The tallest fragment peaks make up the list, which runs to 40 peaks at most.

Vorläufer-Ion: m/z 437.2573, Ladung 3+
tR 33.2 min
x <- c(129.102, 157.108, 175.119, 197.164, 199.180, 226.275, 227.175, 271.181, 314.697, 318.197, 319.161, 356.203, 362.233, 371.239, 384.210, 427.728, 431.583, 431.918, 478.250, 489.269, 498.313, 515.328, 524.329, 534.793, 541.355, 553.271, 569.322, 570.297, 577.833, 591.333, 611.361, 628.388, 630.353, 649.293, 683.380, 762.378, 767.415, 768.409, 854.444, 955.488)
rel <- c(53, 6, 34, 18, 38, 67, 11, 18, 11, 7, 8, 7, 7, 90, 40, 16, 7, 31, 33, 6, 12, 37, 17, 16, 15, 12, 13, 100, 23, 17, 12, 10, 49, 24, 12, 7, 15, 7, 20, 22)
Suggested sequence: KLITSHDGGILR, probability 99%
Modified residues: none
Calculated monoisotopic mass: 1308.7514 Da
Precursor mass error: -1.0 ppm
From protein: Eukaryotic translation initiation factor 3 subunit I (CHLRE_03g194400v5, A8IWL4)
Protein positions: 160-171
Species: Chlamydomonas reinhardtii
Neutral mass: 1308.750 Da
Labelled peaks:
- 157.108: y1-H2O
- 175.119: y1
- 384.210: y7²⁺
- 427.728: y8²⁺
- 431.583: p-NH3³⁺
- 478.250: y9²⁺
- 515.328: y5
- 534.793: y10²⁺
- 591.333: y11²⁺
- 630.353: y6
- 767.415: y7
- 854.444: y8
- 955.488: y9

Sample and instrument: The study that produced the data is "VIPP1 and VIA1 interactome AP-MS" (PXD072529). Organisms in this study: Synechocystis sp. PCC 6803 and Chlamydomonas reinhardtii. The sample: extract: co-immunoprecipitation eluate, in-gel trypsin digest. Enzyme used for proteolysis: trypsin. MS2 fragmentation method: HCD.